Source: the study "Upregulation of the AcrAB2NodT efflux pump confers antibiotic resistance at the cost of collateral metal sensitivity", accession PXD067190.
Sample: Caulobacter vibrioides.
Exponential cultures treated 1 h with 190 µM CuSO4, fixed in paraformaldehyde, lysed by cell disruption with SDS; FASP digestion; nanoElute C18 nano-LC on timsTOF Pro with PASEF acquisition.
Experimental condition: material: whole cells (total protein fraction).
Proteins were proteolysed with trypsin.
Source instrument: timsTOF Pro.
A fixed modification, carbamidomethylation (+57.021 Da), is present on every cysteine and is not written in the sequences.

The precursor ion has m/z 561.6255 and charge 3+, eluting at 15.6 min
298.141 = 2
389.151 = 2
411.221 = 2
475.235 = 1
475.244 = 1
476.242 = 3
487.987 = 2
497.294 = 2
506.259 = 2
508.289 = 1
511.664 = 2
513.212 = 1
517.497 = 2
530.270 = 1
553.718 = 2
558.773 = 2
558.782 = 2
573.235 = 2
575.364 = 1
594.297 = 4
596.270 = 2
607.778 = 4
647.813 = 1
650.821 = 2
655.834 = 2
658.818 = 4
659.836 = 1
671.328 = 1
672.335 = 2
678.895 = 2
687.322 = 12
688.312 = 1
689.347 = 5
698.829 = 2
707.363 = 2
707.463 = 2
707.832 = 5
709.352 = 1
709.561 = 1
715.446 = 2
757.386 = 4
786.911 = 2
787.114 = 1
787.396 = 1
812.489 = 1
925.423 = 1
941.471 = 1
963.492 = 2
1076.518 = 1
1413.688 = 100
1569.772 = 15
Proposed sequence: IGVPEAGPFKPDHYR
Assignment confidence: almost certain, 99%
PTMs: none
Chemical formula: C78H115N21O21
Precursor mass error: -1.8 ppm
Explained intensity: 67%
Cleavages seen: 8 of 14
Neutral mass: 1681.855 Da
Order taken from the database: G2-V3, P8-K10, P11-D12, H13-R15
Fragment assignments: 298.14 is int PEA | 475.24 is y3 | 513.21 is int PDHY | 530.27 is y8^2 | 558.78 is y9^2 | 573.24 is y4-NH3 | 594.30 is y10^2 | 658.82 is y11^2 | 687.32 is y5 | 698.83 is y12-NH3^2 | 707.36 is y12^2 | 1413.69 is y12 | 1569.77 is y14